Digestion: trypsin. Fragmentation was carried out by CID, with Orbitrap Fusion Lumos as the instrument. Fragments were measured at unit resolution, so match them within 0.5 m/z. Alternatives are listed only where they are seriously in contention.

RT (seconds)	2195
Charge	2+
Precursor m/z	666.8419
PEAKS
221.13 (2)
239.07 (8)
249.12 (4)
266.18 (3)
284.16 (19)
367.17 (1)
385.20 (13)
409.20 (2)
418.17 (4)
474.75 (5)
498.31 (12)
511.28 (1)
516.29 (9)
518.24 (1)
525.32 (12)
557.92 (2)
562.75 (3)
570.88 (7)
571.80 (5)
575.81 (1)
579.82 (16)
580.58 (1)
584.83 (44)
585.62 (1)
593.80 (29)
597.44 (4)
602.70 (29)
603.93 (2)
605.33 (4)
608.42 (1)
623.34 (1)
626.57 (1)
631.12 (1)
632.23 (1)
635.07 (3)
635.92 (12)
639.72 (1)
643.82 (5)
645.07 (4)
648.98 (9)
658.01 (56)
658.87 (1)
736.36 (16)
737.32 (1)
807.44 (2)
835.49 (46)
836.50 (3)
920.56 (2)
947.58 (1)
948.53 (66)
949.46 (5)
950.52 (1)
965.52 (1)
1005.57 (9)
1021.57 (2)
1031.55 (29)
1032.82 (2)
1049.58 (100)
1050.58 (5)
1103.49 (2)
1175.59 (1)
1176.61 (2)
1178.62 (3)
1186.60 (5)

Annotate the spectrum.
284.16 y2 | 385.20 y3 | 498.31 y4 | 597.44 y5 | 605.33 b5 | 736.36 b6 | 835.49 b7 | 948.53 b8 | 1049.58 b9 | 1186.60 b10 | 593.80 b10++ | 266.18 y2-H2O | 1031.55 b9-H2O | 584.83 b10-H2O++ | 920.56 a8 | 658.01 prec-H2O++ | 737.32 b6 isotope | 836.50 b7 isotope | 949.46 b8 isotope | 1050.58 b9 isotope

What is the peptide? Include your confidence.
1) [TMT6plex]-GSGSSMVLTHQ	confident

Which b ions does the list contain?
b5, b6, b7, b8, b9 and b10.

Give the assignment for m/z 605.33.
The ion b5 accounts for m/z 605.33: the first 5 residues (GSGSS), charge 1+.